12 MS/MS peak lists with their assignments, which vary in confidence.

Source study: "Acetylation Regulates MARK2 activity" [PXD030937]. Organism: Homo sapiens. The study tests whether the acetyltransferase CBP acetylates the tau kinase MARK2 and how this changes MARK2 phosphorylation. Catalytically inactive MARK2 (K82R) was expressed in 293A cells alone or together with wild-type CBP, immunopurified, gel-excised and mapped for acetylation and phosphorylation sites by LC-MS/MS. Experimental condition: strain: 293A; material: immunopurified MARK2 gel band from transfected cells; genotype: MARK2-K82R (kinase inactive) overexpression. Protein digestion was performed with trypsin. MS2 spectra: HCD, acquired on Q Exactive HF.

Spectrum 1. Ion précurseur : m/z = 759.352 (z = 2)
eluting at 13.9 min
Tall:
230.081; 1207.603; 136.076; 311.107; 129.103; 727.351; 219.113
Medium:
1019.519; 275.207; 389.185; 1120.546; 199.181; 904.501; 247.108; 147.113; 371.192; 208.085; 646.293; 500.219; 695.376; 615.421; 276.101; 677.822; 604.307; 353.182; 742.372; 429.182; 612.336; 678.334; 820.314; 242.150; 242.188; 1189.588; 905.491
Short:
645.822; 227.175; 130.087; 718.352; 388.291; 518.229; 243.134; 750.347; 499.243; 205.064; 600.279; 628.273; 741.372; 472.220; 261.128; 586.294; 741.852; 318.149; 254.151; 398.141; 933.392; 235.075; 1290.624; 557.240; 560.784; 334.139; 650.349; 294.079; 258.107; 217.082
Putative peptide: YM[Oxidation]STDC[Carbamidomethyl]ENLLKK (confidence 99%)
Peaks accounted for: 129.103 y1-H2O, 130.087 y1-NH3, 136.076 Y immonium, 147.113 y1, 247.108 b2-CH4SO, 275.207 y2, 311.107 b2, 334.139 b3-CH4SO, 388.291 y3, 398.141 b3, 560.784 y9 2+, 604.307 y10 2+, 615.421 y5, 645.822 y11-CH4SO 2+, 677.822 y11 2+, 727.351 p-CH4SO 2+, 750.347 p-H2O 2+, 904.501 y7, 1019.519 y8, 1189.588 y10-H2O, 1207.603 y10

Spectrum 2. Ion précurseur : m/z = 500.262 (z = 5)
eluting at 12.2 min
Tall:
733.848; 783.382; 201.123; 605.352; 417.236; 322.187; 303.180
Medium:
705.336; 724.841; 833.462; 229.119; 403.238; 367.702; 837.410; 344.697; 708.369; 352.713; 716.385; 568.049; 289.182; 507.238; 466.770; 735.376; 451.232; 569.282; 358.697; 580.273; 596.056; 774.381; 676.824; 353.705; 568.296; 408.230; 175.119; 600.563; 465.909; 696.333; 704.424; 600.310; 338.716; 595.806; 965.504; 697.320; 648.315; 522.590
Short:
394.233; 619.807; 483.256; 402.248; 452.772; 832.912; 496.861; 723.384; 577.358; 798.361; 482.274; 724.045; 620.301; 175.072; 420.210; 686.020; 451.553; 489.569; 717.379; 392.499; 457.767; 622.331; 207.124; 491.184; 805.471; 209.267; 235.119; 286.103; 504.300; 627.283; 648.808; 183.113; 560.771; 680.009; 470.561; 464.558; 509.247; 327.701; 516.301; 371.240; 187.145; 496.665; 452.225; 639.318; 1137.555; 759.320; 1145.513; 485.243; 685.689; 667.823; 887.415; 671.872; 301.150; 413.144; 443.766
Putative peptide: no reliable match

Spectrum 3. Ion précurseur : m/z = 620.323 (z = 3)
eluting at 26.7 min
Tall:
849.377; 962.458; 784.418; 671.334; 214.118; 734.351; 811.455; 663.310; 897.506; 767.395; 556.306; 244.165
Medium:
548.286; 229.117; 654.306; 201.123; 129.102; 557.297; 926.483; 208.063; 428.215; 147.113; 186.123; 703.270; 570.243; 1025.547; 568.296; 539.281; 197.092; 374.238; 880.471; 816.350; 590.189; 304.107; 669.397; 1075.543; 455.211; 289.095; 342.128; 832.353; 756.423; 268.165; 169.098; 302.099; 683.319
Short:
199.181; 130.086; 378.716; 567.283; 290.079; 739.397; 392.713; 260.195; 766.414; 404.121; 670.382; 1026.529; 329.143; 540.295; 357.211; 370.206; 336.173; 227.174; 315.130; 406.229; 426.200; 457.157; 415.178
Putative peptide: DLKAENLLLDGD[Carbamidomethyl]MNIK (confidence 70%)
Peaks accounted for: 129.102 y1-H2O, 130.086 y1-NH3, 147.113 y1, 199.181 int(LL-CO), 201.123 a2, 227.174 int(LL), 229.117 b2, 260.195 y2, 315.130 int(AEN), 336.173 b6 2+, 357.211 b3, 374.238 y3, 392.713 b7 2+, 428.215 int(AENL), 539.281 b5-H2O, 557.297 b5, 654.306 b6-NH3, 671.334 b6, 734.351 y6, 756.423 a7, 766.414 b7-H2O, 767.395 b7-NH3, 784.418 b7, 832.353 y7-NH3, 849.377 y7, 880.471 b8-NH3, 897.506 b8, 962.458 y8, 1075.543 y9

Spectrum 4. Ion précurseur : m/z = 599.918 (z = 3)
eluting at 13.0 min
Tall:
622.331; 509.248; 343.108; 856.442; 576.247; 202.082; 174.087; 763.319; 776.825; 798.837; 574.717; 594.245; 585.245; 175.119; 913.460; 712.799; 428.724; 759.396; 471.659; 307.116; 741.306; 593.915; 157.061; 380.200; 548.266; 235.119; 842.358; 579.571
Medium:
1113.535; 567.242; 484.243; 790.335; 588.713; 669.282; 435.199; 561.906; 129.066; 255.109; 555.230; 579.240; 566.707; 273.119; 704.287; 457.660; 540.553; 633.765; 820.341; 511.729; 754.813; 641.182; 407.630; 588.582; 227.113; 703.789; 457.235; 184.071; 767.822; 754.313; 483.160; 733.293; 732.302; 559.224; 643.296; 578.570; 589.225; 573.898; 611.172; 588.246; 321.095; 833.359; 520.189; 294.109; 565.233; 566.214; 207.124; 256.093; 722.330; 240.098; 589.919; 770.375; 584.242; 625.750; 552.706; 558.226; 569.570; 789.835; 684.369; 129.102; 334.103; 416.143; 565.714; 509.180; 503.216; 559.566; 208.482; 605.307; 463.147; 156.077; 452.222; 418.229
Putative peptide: NSATSADEQPHIGNYR, carrying a calcium ion in place of two protons (+37.947 Da) at an undetermined site (confidence 90%)
Peaks accounted for: 174.087 a2, 175.119 y1, 184.071 b2-H2O, 202.082 b2, 207.124 int(PH-CO), 235.119 int(PH), 255.109 b3-H2O, 256.093 b3-NH3, 273.119 b3, 380.200 y6 2+, 428.724 y7 2+, 435.199 y3-NH3, 452.222 y3, 484.243 y8-NH3 2+, 509.248 y4, 548.266 y9-H2O 2+, 561.906 y15 3+, 588.713 b11 2+, 593.915 p-H2O 3+, 594.245 p-NH3 3+, 605.307 y5-NH3, 622.331 y5, 633.765 y10 2+, 669.282 y11 2+, 703.789 y12-H2O 2+, 704.287 y12-NH3 2+, 712.799 y12 2+, 754.313 y13-H2O 2+, 754.813 y13-NH3 2+, 759.396 y6, 763.319 y13 2+, 789.835 y14-H2O 2+, 790.335 y14-NH3 2+, 798.837 y14 2+, 833.359 y15-H2O 2+, 842.358 y15 2+, 856.442 y7, 1113.535 y9

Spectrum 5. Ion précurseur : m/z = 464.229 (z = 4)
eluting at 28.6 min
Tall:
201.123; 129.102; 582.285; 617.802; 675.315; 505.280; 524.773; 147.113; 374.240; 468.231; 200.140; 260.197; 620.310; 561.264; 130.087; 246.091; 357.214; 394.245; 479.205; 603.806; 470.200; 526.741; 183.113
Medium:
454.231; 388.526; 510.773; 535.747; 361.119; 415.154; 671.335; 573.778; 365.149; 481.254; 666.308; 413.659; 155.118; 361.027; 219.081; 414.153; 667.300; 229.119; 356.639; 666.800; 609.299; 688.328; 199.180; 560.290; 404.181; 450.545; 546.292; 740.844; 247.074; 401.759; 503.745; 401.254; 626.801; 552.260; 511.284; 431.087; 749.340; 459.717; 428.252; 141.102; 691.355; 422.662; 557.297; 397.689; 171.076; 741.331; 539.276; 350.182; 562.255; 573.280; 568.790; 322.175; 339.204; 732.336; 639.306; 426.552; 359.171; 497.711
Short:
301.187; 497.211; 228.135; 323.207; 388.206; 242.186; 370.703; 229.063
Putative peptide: DLKAENLLLDADMNIK and a calcium ion in place of two protons (+37.947 Da), position not fixed by the fragments (confidence 90%)
Peaks accounted for: 129.102 y1-H2O, 130.087 y1-NH3, 147.113 y1, 200.140 int(KA), 201.123 a2, 219.081 int(DM-CO), 228.135 int(NL), 229.119 b2, 242.186 y2-H2O, 246.091 int(MN), 247.074 int(DM), 260.197 y2, 339.204 b3-H2O, 357.214 b3, 361.119 int(DMN), 374.240 y3, 413.659 y7-H2O 2+, 414.153 y7-NH3 2+, 422.662 y7 2+, 428.252 b4, 470.200 y8-H2O 2+, 479.205 y8 2+, 505.280 y4, 526.741 y9-H2O 2+, 535.747 y9 2+, 557.297 b5, 573.280 b10-H2O 2+, 573.778 b10-NH3 2+, 582.285 b10 2+, 617.802 b11 2+, 620.310 y5, 666.308 b12-H2O 2+, 666.800 b12-NH3 2+, 667.300 b12-NH3 2+ iso1, 671.335 b6, 675.315 b12 2+, 740.844 b13 2+

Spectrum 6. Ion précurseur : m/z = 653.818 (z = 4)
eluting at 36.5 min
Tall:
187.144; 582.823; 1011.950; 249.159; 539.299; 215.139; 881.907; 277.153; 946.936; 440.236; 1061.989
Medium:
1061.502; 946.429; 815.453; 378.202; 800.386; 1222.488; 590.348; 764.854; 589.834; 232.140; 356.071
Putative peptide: TLYLVMEYASGGEVFDYLVAHGR with a sodium ion in place of a proton (+21.982 Da); the site is not settled (confidence 90%)
Peaks accounted for: 187.144 a2, 215.139 b2, 232.140 y2, 249.159 int(LY-CO), 277.153 int(LY), 378.202 b3, 440.236 y4, 539.299 y5, 590.348 b5, 764.854 y14 2+, 800.386 y15 2+, 815.453 y7, 881.907 y16 2+, 946.429 y17 2+, 946.936 y17 2+ iso1, 1011.950 y18 2+, 1061.502 y19 2+

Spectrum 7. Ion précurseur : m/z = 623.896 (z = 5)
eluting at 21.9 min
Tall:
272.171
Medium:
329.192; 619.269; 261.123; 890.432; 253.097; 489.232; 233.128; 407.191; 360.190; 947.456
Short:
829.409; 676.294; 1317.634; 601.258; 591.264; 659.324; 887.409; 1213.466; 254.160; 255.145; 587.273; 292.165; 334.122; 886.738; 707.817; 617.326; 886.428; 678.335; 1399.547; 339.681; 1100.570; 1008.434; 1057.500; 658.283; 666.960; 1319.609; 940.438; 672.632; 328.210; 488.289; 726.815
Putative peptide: WM[Oxidation]NVGH[Carbamidomethyl]EDDELKPYVEPLPDYKDPR (confidence 10%) / WM[Oxidation]NVGHEDDE[Carbamidomethyl]LKPYVEPLPDYKDPR (confidence 5%) / WM[Oxidation]NVGHEDD[Carbamidomethyl]ELKPYVEPLPDYKDPR (confidence 5%) / WM[Oxidation]NVGHED[Carbamidomethyl]DELKPYVEPLPDYKDPR (confidence 5%)
Peaks accounted for, taking the likeliest candidate: 233.128 int(PY-CO), 254.160 y2-H2O, 255.145 y2-NH3, 261.123 int(PY), 272.171 y2, 292.165 int(YK), 334.122 b2, 339.681 y5 2+, 360.190 int(PYV), 407.191 int(DYK), 488.289 int(KPYV), 489.232 int(PYVE), 619.269 int(PDYKD), 672.632 b16 3+, 890.432 y7, 1008.434 b16 2+, 1100.570 y9, 1399.547 b11

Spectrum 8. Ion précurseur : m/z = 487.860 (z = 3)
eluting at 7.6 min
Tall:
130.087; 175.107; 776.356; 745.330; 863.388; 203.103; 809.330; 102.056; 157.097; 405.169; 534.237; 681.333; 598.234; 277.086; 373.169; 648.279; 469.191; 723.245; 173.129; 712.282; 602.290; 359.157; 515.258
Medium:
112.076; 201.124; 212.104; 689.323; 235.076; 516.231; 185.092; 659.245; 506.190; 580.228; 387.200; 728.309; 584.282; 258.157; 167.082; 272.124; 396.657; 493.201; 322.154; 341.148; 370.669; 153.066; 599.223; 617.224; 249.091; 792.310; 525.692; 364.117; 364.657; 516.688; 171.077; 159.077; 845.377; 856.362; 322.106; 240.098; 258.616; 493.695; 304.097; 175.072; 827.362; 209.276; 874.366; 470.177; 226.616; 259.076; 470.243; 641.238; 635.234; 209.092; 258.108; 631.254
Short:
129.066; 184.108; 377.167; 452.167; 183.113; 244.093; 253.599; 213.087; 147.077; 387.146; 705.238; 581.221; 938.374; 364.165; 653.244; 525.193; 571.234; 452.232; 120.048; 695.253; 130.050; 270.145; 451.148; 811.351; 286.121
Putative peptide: TTSSM[Oxidation]EPNEMM[Dioxidation]R (confidence 50%) / TTSSM[Oxidation]EPNEM[Dioxidation]MR (confidence 35%)
Peaks accounted for, taking the likeliest candidate: 102.056 E immonium, 175.107 a2, 185.092 b2-H2O, 203.103 b2, 272.124 b3-H2O, 304.097 int(SSM[Oxidation]-H2O), 322.106 int(SSM[Oxidation]), 341.148 int(EPN), 359.157 b4-H2O, 364.117 int(SM[Oxidation]E), 377.167 b4, 396.657 y6-NH3 2+, 405.169 y6 2+, 451.148 int(SSM[Oxidation]E), 452.167 y3-NH3, 469.191 y3, 506.190 b5-H2O, 580.228 y4-H2O, 598.234 y4, 635.234 b6-H2O, 653.244 b6, 695.253 y5-NH3, 712.282 y5, 792.310 y6-NH3, 809.330 y6, 938.374 y7

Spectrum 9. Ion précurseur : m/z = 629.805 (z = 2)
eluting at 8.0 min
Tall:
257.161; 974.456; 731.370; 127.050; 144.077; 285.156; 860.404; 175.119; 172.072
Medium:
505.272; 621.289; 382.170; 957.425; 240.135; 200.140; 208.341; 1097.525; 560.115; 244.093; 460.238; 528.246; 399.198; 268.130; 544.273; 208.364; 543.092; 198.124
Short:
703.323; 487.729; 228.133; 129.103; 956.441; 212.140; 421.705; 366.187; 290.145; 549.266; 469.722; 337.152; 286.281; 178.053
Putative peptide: [Carbamidomethyl]-NLNEPESKDR (confidence 70%)
Peaks accounted for: 144.077 a1, 172.072 b1, 175.119 y1, 200.140 int(LN-CO), 228.133 int(LN), 244.093 int(NE), 257.161 a2, 268.130 b2-NH3, 285.156 b2, 290.145 y2, 366.187 y6 2+, 382.170 b3-NH3, 399.198 b3, 421.705 y7-H2O 2+, 487.729 y8 2+, 505.272 y4, 528.246 b4, 544.273 y9 2+, 621.289 p-NH3 2+, 731.370 y6, 860.404 y7, 956.441 y8-H2O, 957.425 y8-NH3, 974.456 y8

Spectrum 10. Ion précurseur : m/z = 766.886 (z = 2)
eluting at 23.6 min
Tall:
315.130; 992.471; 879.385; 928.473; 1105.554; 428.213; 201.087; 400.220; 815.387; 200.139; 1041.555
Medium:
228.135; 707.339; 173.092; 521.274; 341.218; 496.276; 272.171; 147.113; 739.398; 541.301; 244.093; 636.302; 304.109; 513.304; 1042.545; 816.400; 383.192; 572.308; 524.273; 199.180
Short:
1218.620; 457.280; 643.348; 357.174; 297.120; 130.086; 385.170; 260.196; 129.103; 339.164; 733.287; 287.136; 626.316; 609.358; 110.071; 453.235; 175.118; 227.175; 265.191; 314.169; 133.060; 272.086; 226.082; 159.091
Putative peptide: AENLLLD[Carbamidomethyl]ADM[Oxidation]NIK (confidence 90%)
Peaks accounted for: 129.103 y1-H2O, 130.086 y1-NH3, 147.113 y1, 173.092 a2, 199.180 int(LL-CO), 200.139 int(NL-CO), 201.087 b2, 226.082 int(EN-H2O), 227.175 int(LL), 228.135 int(NL), 244.093 int(EN), 260.196 y2, 287.136 a3, 297.120 b3-H2O, 315.130 b3, 339.164 int(ENL-H2O), 341.218 int(NLL), 357.174 int(ENL), 400.220 a4, 428.213 b4, 457.280 y4-CH4SO, 513.304 a5, 521.274 y4, 524.273 b5-NH3, 541.301 b5, 636.302 y5, 707.339 y6, 815.387 y7-CH4SO, 879.385 y7, 928.473 y8-CH4SO, 992.471 y8, 1041.555 y9-CH4SO, 1105.554 y9

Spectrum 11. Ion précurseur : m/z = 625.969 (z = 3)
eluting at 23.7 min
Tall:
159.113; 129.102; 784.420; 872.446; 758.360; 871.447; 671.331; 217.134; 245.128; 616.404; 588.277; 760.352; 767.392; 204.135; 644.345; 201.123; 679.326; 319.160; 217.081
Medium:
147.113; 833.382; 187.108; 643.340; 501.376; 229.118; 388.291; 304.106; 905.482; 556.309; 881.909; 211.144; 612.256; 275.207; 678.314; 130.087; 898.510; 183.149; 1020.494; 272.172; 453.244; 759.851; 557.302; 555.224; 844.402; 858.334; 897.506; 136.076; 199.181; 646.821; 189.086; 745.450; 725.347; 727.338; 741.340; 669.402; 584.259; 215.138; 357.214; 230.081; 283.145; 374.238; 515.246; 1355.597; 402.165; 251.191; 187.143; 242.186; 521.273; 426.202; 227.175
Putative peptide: IPFYM[Oxidation]STDC[Carbamidomethyl]EN[Deamidated]LLKK (confidence 99%)
Peaks accounted for: 129.102 y1-H2O, 130.087 y1-NH3, 136.076 Y immonium, 147.113 y1, 183.149 a2, 211.144 b2, 251.191 y4 2+, 275.207 y2, 388.291 y3, 453.244 y7 2+, 501.376 y4, 521.273 b4, 616.404 y5, 678.314 y11 2+, 745.450 y6, 759.851 y12 2+, 833.382 y13 2+, 881.909 y14 2+, 905.482 y7, 1020.494 y8, 1355.597 y11

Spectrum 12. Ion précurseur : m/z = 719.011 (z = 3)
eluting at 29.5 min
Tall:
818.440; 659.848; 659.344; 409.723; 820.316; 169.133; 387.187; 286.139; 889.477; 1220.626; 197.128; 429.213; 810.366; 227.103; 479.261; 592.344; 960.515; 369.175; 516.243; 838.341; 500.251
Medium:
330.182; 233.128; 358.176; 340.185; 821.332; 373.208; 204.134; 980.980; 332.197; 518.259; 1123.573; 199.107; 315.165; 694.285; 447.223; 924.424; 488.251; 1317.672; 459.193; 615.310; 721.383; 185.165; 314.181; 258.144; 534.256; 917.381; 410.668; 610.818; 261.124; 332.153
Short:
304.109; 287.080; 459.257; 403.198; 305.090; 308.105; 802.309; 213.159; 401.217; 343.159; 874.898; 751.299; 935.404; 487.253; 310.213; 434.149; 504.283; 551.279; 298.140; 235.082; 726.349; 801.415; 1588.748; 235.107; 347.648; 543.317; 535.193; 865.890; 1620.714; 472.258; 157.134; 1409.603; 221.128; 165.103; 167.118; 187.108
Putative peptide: [Carbamidomethyl]-LDTFC[Carbamidomethyl]GSPPYAAPELFQGK (confidence 55%) / LD[Carbamidomethyl]TFC[Carbamidomethyl]GSPPYAAPELFQGK (confidence 15%)
Peaks accounted for, taking the likeliest candidate: 187.108 y2-NH3, 199.107 int(PE-CO), 204.134 y2, 227.103 int(PE), 233.128 int(PY-CO), 235.107 int(YA), 258.144 a2, 261.124 int(PY), 286.139 b2, 287.080 int(C[Carbamidomethyl]GS-H2O), 298.140 int(APE), 305.090 int(C[Carbamidomethyl]GS), 308.105 int(FC[Carbamidomethyl]), 314.181 y3-H2O, 315.165 y3-NH3, 332.197 y3, 340.185 int(PEL), 358.176 int(PPY), 369.175 b3-H2O, 387.187 b3, 403.198 int(PYAA), 409.723 y7 2+, 429.213 int(PPYA), 479.261 y4, 487.253 int(PELF), 500.251 int(PPYAA), 516.243 b4-H2O, 518.259 int(ELFQ), 534.256 b4, 592.344 y5, 610.818 y11 2+, 615.310 int(PELFQ), 659.344 y12 2+, 659.848 y12 2+ iso1, 694.285 b5, 721.383 y6, 801.415 y7-NH3, 818.440 y7, 838.341 b7, 889.477 y8, 917.381 b8-H2O, 960.515 y9, 1123.573 y10, 1220.626 y11, 1317.672 y12